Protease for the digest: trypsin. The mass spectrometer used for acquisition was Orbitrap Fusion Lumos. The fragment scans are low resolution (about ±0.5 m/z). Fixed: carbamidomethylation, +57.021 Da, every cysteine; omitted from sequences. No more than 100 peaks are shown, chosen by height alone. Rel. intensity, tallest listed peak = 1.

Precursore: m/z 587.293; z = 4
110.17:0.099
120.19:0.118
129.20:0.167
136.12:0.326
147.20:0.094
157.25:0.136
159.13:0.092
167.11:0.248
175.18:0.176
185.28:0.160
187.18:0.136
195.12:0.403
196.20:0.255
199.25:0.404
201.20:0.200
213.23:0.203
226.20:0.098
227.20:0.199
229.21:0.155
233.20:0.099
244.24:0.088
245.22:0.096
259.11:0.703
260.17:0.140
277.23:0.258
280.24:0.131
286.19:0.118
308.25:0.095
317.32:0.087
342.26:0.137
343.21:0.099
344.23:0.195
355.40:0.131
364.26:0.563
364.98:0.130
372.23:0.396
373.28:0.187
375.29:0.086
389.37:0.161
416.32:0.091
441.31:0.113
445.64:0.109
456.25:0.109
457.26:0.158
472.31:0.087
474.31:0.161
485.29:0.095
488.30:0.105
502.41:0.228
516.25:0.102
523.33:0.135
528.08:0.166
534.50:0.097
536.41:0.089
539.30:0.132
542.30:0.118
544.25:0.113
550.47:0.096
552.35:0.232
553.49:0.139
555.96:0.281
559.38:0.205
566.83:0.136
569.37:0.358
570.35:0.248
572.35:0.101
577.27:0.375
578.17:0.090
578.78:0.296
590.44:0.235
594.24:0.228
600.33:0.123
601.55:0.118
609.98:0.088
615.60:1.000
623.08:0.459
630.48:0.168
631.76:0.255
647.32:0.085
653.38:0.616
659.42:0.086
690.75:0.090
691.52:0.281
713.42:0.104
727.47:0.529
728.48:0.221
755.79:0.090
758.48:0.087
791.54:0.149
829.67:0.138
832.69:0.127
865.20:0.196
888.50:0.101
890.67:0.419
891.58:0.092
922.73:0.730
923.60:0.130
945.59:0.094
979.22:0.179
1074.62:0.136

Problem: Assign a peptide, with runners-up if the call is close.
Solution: EM[+15.9949]LLDAM[+15.9949]EHPEKYPQLTIR
Confidence in the match: firm, 99%

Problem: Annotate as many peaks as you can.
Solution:
  175.18 y1
  389.37 y3
  502.41 y4
  630.48 y5
  727.47 y6
  364.26 y6^2
  890.67 y7
  623.08 y10^2
  691.52 y11^2
  829.67 y13^2
  865.20 y14^2
  577.27 y14^3
  922.73 y15^2
  615.60 y15^3
  979.22 y16^2
  277.23 b2
  157.25 y1-18
  259.11 b2-18
  372.23 b3-18 or y3-17
  485.29 b4-18 or y4-17
  600.33 b10^2 or b5-18
  653.38 y16^3 or b16^3
  110.17 immonium H
  136.12 immonium Y
  728.48 y6 iso1
  891.58 y7 iso1